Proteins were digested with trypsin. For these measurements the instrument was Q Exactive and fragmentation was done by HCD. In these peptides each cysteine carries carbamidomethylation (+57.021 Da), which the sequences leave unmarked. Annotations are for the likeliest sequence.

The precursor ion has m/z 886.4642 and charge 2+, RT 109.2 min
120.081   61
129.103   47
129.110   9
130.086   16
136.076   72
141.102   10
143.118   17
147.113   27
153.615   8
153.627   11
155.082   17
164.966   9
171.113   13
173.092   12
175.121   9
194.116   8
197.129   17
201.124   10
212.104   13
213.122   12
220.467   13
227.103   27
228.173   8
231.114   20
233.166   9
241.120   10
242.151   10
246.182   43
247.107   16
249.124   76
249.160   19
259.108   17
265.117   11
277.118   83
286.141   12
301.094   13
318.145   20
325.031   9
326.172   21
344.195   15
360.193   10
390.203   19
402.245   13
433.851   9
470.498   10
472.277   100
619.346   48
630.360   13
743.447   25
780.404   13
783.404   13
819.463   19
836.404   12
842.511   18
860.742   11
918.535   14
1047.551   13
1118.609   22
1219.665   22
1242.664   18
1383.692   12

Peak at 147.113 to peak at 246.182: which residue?
A gap of 99.069 fits valine (V), residue mass 99.068.

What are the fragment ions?
147.113 is y1 +K | 246.182 is y2 +V | 472.277 is y4 +PE | 619.346 is y5 +F | 819.463 is y7 +TV | 918.535 is y8 +V | 1118.609 is y10 +AE | 1219.665 is y11 +T | 277.118 is b2 +EF | 390.203 is b3 +I | 129.103 is y1-18 | 130.086 is y1-17 | 228.173 is y2-18 | 259.108 is b2-18 | 249.124 is a2 | 155.082 is int TA-18 | 173.092 is int TA | 201.124 is int VT | 227.103 is int PE | 247.107 is int YT-18 | 265.117 is int YT | 326.172 is int PEV | 344.195 is int VFP | 120.081 is immonium F | 136.076 is immonium Y

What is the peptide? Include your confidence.
EFIYTAEVTVFPEVK (very high, 99%)

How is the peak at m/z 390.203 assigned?
m/z 390.203 is due to b3, that is, the first 3 residues (EFI), charge 1+.